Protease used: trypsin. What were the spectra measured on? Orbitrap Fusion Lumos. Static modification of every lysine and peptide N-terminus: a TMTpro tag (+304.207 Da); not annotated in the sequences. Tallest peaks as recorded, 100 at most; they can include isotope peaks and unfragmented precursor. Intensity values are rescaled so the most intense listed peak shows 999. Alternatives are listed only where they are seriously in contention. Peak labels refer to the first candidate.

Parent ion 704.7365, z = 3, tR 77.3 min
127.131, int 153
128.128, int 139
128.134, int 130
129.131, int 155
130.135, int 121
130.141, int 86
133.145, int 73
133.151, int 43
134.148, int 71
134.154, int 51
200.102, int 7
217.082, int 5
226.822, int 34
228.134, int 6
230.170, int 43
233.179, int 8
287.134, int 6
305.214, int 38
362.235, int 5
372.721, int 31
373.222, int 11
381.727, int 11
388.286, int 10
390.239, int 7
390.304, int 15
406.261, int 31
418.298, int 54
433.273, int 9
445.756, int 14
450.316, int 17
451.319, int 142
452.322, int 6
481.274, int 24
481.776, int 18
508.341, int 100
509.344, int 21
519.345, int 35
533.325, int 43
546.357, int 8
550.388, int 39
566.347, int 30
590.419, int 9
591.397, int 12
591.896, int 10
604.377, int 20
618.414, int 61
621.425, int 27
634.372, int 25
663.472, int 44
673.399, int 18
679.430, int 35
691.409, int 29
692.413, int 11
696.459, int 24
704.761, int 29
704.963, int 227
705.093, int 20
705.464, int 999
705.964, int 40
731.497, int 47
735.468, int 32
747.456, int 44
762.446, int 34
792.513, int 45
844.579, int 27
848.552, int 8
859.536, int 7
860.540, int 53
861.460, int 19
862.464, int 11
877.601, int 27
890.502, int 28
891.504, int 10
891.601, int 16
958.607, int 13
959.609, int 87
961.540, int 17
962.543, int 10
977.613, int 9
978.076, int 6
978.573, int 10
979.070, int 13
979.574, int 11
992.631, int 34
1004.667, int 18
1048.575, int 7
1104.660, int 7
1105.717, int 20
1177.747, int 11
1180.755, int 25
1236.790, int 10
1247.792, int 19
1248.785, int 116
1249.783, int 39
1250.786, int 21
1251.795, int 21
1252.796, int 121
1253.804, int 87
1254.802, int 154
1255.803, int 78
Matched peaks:
451.319: y1
508.341: y2
621.425: y3
735.468: y4
848.552: y5
418.298: b1
604.377: b2
691.409: b3
762.446: b4
890.502: b5
961.540: b6
1048.575: b7
673.399: b3-H2O
390.304: a1
287.134: internal SAQ
305.214: cleaved tag
127.131: reporter ion
128.128: reporter ion
128.134: reporter ion
129.131: reporter ion
130.135: reporter ion
130.141: reporter ion
133.145: reporter ion
133.151: reporter ion
134.148: reporter ion
134.154: reporter ion
452.322: y1+i
509.344: y2+i
692.413: b3+i
891.504: b5+i
962.543: b6+i
Candidate peptides:
1. LWSAQASSEINLGK (99%)
Precursor error: +0.2 ppm
Share of listed intensity explained: 34%
Bonds covered: 12 of 13
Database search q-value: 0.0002
Residues whose order the peaks leave open: S8-E9